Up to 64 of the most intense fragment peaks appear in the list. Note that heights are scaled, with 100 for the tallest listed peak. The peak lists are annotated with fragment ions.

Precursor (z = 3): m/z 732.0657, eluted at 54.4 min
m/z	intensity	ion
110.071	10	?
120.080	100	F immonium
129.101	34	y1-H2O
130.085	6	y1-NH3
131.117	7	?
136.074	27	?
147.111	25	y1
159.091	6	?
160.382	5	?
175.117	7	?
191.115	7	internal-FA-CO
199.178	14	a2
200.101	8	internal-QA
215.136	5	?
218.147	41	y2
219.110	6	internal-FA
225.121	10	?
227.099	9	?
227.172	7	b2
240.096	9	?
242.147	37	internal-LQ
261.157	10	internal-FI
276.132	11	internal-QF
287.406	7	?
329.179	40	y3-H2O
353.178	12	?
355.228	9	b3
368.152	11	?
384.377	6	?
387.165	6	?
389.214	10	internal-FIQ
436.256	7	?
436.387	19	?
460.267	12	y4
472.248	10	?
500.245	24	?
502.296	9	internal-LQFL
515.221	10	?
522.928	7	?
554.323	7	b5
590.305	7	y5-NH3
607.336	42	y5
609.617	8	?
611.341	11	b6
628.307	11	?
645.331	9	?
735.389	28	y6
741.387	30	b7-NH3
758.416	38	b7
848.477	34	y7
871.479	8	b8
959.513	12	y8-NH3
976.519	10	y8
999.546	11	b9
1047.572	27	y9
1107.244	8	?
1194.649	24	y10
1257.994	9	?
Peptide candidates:
- ILQQAGFIQFAQLQFLEAK picked at isotope +1, 85%
- ILQQAGFIQ(+0.98)FAQLQFLEAK, 5%
A deamidated peptide is hard to tell from a heavier isotope of the unmodified one.
Monoisotopic mass: 2192.1994 Da
Share of listed intensity explained: 72%
Bond coverage: 15 of 18
From protein: Transforming growth factor-beta receptor-associated protein 1 (TGFBRAP1, Q8WUH2)
Protein's organism: Homo sapiens
Observed mass: 2193.175 Da (M+1 peak)
Stretches of unproven order: Q4-A5, L16-E17

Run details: Species: Homo sapiens. Protein cleavage by trypsin. These are HCD spectra.